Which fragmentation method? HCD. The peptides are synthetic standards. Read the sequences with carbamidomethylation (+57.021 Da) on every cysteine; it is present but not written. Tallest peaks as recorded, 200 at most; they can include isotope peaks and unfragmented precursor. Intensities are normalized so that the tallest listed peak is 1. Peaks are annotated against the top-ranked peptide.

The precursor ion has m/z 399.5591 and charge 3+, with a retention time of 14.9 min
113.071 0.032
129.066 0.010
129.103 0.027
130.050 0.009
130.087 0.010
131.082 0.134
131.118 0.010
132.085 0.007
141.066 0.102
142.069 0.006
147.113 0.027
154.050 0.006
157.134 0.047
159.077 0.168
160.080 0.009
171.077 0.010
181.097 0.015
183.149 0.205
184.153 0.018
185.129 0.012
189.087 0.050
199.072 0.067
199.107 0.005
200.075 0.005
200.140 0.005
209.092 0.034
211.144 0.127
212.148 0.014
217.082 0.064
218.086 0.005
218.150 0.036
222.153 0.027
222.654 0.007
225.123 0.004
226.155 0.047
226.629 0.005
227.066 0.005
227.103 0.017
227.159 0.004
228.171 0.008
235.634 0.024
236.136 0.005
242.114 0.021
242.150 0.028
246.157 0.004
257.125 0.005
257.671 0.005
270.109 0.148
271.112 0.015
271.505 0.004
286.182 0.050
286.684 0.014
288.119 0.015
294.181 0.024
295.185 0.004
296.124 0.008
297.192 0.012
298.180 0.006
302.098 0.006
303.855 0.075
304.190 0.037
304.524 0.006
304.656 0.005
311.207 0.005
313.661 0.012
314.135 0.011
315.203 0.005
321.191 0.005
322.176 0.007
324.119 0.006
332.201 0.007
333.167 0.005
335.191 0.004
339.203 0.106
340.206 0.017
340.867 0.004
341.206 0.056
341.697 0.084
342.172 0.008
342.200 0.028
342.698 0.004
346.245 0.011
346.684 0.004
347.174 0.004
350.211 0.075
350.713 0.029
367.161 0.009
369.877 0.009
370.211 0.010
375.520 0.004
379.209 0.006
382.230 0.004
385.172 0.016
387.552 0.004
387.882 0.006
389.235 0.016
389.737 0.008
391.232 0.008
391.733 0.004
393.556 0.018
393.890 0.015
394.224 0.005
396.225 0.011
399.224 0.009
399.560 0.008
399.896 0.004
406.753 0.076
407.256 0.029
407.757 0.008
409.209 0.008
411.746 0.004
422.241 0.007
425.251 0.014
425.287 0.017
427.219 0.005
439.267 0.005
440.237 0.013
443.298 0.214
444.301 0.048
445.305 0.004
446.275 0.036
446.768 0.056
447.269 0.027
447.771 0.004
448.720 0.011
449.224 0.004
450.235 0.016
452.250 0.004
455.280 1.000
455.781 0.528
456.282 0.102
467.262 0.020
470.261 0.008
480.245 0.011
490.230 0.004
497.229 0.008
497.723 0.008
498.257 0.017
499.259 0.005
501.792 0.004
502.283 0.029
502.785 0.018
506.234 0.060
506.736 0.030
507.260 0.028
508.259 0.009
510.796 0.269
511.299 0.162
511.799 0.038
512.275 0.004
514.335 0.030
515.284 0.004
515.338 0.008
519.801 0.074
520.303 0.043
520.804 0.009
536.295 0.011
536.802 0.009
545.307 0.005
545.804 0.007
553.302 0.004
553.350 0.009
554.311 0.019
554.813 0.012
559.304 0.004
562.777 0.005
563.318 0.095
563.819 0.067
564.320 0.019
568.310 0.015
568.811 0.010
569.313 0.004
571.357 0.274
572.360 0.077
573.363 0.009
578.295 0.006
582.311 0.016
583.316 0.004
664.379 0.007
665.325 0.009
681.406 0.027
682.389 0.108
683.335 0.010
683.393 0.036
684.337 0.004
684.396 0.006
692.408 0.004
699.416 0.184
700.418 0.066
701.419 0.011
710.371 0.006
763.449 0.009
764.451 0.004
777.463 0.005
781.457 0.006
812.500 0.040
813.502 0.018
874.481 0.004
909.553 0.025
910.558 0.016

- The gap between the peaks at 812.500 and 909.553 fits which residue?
  For a gap of 97.053, the match is proline (P), with residue mass 97.053.

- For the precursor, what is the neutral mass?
  1195.655 Da, which is the difference m/z − 1.00728 multiplied by 3.

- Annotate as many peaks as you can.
  * 147.11 = y1
* 218.15 = y2
* 346.25 = y3
* 443.30 = y4
* 222.15 = y4++
* 514.34 = y5
* 257.67 = y5++
* 571.36 = y6
* 286.18 = y6++
* 699.42 = y7
* 350.21 = y7++
* 812.50 = y8
* 406.75 = y8++
* 909.55 = y9
* 455.28 = y9++
* 303.86 = y9+++
* 519.80 = y10++
* 563.32 = y11++
* 159.08 = b2
* 288.12 = b3
* 385.17 = b4
* 498.26 = b5
* 683.34 = b7
* 129.10 = y1-H2O
* 130.09 = y1-NH3
* 200.14 = y2-H2O
* 425.29 = y4-H2O
* 682.39 = y7-NH3
* 341.70 = y7-NH3++
* 446.77 = y9-NH3++
* 510.80 = y10-H2O++
* 554.31 = y11-H2O++
* 141.07 = b2-H2O
* 270.11 = b3-H2O
* 367.16 = b4-H2O
* 480.25 = b5-H2O
* 665.33 = b7-H2O
* 131.08 = a2
* 470.26 = a5
* 393.56 = parent-H2O+++
* 399.56 = parent+++
* 129.07 = int(GA)
* 183.15 = int(PI-CO)
* 189.09 = int(SE-CO)
* 199.07 = int(SE-H2O)
* 199.11 = int(EP-CO)
* 209.09 = int(EP-H2O)
* 211.14 = int(PI)
* 217.08 = int(SE)
* 226.16 = int(PK)
* 227.10 = int(EP)
* 242.15 = int(IQ)
* 257.13 = int(QGA)
* 296.12 = int(SEP-H2O)
* 297.19 = int(APK)
* 314.14 = int(SEP)
* 339.20 = int(PIQ)
* 370.21 = int(IQGA)
* 396.23 = int(PIQG)
* 427.22 = int(SEPI)
* 467.26 = int(PIQGA)
* 132.09 = a2 isotope
* 142.07 = b2-H2O isotope
* 160.08 = b2 isotope
* 184.15 = int(PI-CO) isotope
* 200.08 = int(SE-H2O) isotope
* 212.15 = int(PI) isotope
* 218.09 = int(SE) isotope
* 222.65 = y4++ isotope
* 271.11 = b3-H2O isotope
* 286.68 = y6++ isotope
* 304.19 = y9+++ isotope
* 304.52 = y9+++ 2nd isotope
* 340.21 = int(PIQ) isotope
* 342.20 = y7-NH3++ isotope
* 342.70 = y7-NH3++ 2nd isotope
* 350.71 = y7++ isotope
* 393.89 = parent-H2O+++ isotope
* 394.22 = parent-H2O+++ 2nd isotope
* 399.90 = parent+++ isotope
* 407.26 = y8++ isotope
* 407.76 = y8++ 2nd isotope
* 444.30 = y4 isotope
* 445.31 = y4 2nd isotope
* 447.27 = y9-NH3++ isotope
* 447.77 = y9-NH3++ 2nd isotope
* 455.78 = y9++ isotope
* 456.28 = y9++ 2nd isotope
* 499.26 = b5 isotope
* 511.30 = y10-H2O++ isotope
* 511.80 = y10-H2O++ 2nd isotope
* 515.34 = y5 isotope
* 520.30 = y10++ isotope
* 520.80 = y10++ 2nd isotope
* 554.81 = y11-H2O++ isotope
* 563.82 = y11++ isotope
* 564.32 = y11++ 2nd isotope
* 572.36 = y6 isotope
* 573.36 = y6 2nd isotope
* 683.39 = y7-NH3 isotope
* 684.34 = b7 isotope
* 684.40 = y7-NH3 2nd isotope
* 700.42 = y7 isotope
* 701.42 = y7 2nd isotope
* 813.50 = y8 isotope
* 910.56 = y9 isotope

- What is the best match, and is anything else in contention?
  ASEPIQGAPKAK
How sure: 0.99